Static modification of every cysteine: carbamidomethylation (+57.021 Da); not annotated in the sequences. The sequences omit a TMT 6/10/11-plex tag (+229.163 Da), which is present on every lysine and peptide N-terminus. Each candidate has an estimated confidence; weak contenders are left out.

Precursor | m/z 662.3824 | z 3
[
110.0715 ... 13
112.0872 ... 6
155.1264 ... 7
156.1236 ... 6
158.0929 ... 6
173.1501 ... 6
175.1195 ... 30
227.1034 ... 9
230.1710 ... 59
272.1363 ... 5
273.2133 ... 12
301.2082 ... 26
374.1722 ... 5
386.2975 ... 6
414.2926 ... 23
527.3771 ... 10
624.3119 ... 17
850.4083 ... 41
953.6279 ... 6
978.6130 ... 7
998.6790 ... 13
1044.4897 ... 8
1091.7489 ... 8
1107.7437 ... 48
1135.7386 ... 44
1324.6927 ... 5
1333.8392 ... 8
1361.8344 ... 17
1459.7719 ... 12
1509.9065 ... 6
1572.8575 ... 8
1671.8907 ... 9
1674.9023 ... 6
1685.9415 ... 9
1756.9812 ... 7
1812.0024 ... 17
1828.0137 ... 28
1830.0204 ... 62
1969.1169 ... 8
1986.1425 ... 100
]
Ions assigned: 230.1710 tag ion | 1107.7437 a7 | 1135.7386 b7 | 850.4083 y7 | 175.1195 y1 | 301.2082 b1 | 414.2926 b2 | 624.3119 y5 | 1361.8344 b9 | 998.6790 b6 | 110.0715 imm(H) | 273.2133 a1 | 527.3771 b3 | 1333.8392 a9 | 1044.4897 y9 | 112.0872 imm(R-17) | 158.0929 y1-17 | 386.2975 a2 | 272.1363 y2-17 | 374.1722 internal-PEF
Putative peptide: ALIGKGHPEFSTNR
Posterior probability: 99%
Modifications: only the fixed ones
Theoretical neutral mass: 1984.1260 Da
Matched intensity: 55%
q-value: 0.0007
Precursor neutral mass: 1984.125 Da
Order not shown by the fragments: G4-K5, P8-E9, F10-N13

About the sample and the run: In terms of species, the sample is from Homo sapiens. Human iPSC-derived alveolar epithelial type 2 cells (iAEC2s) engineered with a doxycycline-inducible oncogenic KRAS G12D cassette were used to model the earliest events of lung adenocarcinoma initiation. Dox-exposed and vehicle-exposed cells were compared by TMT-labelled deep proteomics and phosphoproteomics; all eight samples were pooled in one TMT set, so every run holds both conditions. Sample details: strain: iPSC line with NKX2-1 GFP and SFTPC tdTomato reporters; material: iPSC-derived alveolar epithelial type 2 cells; genotype: doxycycline-inducible KRAS G12D in AAVS1; extract: whole proteome; tmt mix: doxycycline vs vehicle. Digestion enzyme: trypsin. Acquisition instrument: Q Exactive HF-X. Peaks come from MaxQuant's processed lists, in which most multiply charged fragments are given as 1+.